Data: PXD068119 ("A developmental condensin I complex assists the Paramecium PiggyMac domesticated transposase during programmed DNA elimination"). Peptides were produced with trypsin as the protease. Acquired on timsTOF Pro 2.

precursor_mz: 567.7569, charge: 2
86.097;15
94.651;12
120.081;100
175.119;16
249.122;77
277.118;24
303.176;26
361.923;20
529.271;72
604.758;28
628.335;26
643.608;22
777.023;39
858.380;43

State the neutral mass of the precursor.
Subtract 1.00728 from the m/z and multiply the result by 2: 1133.499 Da.

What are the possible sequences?
FEDDVPEQR (very high, 99%)

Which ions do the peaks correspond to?
175.119 (y1), 303.176 (y2), 529.271 (y4), 628.335 (y5), 858.380 (y7), 277.118 (b2), 249.122 (a2), 120.081 (immonium F)